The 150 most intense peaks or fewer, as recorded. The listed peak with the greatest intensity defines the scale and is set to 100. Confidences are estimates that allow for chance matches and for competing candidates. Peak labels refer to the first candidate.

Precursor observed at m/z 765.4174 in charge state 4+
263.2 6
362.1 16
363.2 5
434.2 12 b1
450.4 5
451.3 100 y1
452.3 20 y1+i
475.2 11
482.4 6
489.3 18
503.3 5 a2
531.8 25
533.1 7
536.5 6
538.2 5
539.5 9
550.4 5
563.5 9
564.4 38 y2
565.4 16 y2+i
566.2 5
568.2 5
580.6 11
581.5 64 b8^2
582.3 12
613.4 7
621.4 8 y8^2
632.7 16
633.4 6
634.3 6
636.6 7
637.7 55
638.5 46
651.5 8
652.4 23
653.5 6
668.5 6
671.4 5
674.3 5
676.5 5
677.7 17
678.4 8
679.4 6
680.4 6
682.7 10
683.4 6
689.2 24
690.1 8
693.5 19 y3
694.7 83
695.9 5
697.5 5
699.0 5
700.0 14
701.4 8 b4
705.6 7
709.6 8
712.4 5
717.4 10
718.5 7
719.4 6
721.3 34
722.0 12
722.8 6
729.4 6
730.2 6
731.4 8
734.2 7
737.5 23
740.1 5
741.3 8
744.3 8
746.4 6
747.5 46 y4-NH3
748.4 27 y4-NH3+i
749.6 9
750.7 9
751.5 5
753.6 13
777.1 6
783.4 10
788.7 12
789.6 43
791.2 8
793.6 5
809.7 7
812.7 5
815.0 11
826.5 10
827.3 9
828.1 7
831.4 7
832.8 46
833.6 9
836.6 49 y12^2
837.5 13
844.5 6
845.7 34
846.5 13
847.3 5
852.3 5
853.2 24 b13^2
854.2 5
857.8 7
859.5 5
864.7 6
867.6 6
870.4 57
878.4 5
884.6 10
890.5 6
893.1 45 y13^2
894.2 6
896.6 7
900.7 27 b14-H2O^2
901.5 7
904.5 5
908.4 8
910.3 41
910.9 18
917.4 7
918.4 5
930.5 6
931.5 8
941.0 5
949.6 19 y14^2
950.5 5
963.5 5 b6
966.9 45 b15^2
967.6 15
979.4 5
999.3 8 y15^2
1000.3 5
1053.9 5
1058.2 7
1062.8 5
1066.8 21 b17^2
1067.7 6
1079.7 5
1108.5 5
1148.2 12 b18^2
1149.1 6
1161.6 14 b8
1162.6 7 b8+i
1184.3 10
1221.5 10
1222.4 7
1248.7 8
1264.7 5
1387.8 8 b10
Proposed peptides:
  (+304.21)-EPGLFDVVIIN(+0.98)DSLDQAYAELK(+304.21) | 90%
Calculated mass: 3057.6407 Da
Explained intensity: 32%
Protein's organism: Homo sapiens
Observed mass: 3057.640 Da
Residues whose order the peaks leave open: P2-L4, F5-D6, N11-S13, Q16-A17

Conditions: Derived from Homo sapiens. Sample details: material: retina (macular punch inferior to fovea); mixed in multiplex: post-mortem interval 12 h and 18 h, 7 donors; fraction: high pH fraction 26% acetonitrile. The digesting enzyme was trypsin. Fragmentation: CID; instrument: Orbitrap Eclipse. Fragments were measured at unit resolution, so match them within 0.5 m/z.